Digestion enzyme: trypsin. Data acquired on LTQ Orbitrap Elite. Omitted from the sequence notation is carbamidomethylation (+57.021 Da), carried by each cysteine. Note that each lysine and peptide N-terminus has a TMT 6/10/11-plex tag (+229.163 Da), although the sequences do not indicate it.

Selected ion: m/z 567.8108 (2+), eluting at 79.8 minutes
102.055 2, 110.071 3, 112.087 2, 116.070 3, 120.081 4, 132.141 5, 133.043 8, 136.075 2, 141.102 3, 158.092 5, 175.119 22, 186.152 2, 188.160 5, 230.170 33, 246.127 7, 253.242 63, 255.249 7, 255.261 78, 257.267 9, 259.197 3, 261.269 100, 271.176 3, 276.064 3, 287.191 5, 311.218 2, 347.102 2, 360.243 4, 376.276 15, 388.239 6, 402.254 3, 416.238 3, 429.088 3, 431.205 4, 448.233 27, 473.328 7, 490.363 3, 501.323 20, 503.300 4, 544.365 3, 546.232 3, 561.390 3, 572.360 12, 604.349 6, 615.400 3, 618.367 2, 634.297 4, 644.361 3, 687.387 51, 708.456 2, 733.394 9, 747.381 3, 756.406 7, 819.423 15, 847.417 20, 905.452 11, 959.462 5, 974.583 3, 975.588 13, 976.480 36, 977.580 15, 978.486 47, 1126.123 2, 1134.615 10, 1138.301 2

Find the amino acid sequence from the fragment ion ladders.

The precursor at m/z 567.8108 with charge 2+ has a neutral mass of 1133.607 Da.

Reading the y ions from the C-terminus, with water plus a proton (19.018) as the start:
y1 175.119: +156.101 = R
y3 448.233: +273.114 = possibly C(+57.02) + L/I, or S + W (order not shown)
y? 634.297: +186.064 = possibly W, or A + D, or E + G (order not shown)
y? 747.381: +113.084 = L/I
From the last y ion up to MH+: 387.23 = possibly A + S, or G + T, after taking off the terminal +229.16 (order not shown)

From a start of one proton (1.007), the b ions read from the N-terminal end:
b1 287.191: +286.184 = G with the terminal +229.16
b2 388.239: +101.048 = T
b3 501.323: +113.084 = L/I
b4 572.360: +71.037 = A
b5 687.387: +115.027 = D
b6 847.417: +160.030 = C(+57.02)
MH+ minus water minus the last b ion: 269.19 = possibly L/I + R (order not shown)

Across the two ladders, b 847.417 to the complement of y 175.119: 113.09 = L/I

This spectrum was matched to GTLADCIR, which has a computed mass of 1133.607 Da. Caveat: nothing in these steps tells L from I.

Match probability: 99%
Fragment ions:
* 175.119 = y1
* 448.233 = y3
* 634.297 = y5
* 747.381 = y6
* 287.191 = b1
* 388.239 = b2
* 501.323 = b3
* 572.360 = b4
* 687.387 = b5
* 847.417 = b6
* 158.092 = y1-NH3
* 271.176 = y2-NH3
* 431.205 = y3-NH3
* 546.232 = y4-NH3
* 259.197 = a1
* 360.243 = a2
* 473.328 = a3
* 544.365 = a4
* 819.423 = a6
* 1134.615 = parent
* 347.102 = internal ADC
* 112.087 = imm(R-NH3)
* 133.043 = imm(C(cam))
* 230.170 = whole tag